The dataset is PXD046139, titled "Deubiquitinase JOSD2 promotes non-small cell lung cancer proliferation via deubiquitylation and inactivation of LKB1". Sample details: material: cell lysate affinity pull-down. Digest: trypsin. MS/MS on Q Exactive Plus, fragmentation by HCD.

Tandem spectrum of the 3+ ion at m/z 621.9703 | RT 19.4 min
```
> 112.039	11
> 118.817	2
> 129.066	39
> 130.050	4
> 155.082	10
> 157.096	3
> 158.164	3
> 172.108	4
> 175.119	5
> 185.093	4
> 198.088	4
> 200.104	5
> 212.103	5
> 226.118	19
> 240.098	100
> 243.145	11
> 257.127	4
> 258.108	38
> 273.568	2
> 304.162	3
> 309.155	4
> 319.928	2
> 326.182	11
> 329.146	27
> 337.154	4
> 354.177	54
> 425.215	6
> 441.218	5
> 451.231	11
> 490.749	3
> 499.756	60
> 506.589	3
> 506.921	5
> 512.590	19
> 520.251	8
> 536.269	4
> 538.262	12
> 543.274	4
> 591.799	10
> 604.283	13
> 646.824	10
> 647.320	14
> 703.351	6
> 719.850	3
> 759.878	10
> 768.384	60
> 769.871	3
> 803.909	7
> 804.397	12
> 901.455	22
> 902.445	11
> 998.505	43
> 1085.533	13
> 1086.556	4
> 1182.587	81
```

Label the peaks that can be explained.
129.07 is GA internal, 130.05 is b1, 155.08 is PG internal, 157.10 is PS-CO internal, 172.11 is QA-CO internal, 175.12 is y1, 185.09 is PS internal, 200.10 is QA internal, 226.12 is QP internal, 240.10 is b2-H2O, 258.11 is b2, 304.16 is y2, 329.15 is b3, 354.18 is QAPG internal, 441.22 is y3, 451.23 is y7 2+, 490.75 is y8-H2O 2+, 499.76 is y8 2+, 512.59 is y14 3+, 536.27 is y15 3+, 538.26 is PGAQPS internal, 543.27 is y9 2+, 591.80 is y10 2+, 604.28 is y4, 646.82 is y11-H2O 2+, 647.32 is y11-NH3 2+, 703.35 is y5, 719.85 is y13 2+, 759.88 is y14-NH3 2+, 768.38 is y14 2+, 803.91 is y15 2+, 804.40 is y6, 901.46 is y7, 998.51 is y8, 1085.53 is y9, 1182.59 is y10

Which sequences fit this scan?
[Acetyl]-SQAPGAQPSPPTVYHER
Conf.: confident